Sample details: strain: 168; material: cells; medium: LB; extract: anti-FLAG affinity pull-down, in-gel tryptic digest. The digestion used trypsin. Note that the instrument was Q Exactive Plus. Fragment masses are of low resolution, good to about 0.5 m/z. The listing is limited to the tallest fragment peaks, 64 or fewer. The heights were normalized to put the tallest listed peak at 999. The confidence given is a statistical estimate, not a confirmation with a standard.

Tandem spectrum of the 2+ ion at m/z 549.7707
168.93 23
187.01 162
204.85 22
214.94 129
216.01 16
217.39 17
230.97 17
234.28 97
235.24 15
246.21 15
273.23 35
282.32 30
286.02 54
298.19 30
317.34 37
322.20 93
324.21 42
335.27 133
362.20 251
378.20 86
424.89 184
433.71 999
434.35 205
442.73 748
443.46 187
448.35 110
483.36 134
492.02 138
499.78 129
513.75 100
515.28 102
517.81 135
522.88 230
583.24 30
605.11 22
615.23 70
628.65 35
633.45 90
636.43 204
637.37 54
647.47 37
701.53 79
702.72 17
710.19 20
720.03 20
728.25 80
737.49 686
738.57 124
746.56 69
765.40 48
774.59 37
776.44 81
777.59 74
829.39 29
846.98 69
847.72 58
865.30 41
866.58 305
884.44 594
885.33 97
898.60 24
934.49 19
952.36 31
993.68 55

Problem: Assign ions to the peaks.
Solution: 234.28 = y2 +SK; 335.27 = y3 +T; 448.35 = y4 +L; 636.43 = y6 +ST; 737.49 = y7 +T; 884.44 = y8 +M(+15.99); 442.73 = y8++; 362.20 = b3 +DVM(+15.99); 952.36 = b9; 317.34 = y3-H2O; 483.36 = y9-H2O++; 934.49 = b9-H2O; 637.37 = y6 iso1; 738.57 = y7 iso1; 885.33 = y8 iso1

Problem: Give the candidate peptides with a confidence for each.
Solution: {"DVM(+15.99)TSTLTSK": "99%"}

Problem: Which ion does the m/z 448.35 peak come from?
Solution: Ion: y4. m/z: 448.35. Corresponds to the last 4 residues (LTSK), charge 1+.

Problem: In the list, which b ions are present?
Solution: b3 and b9.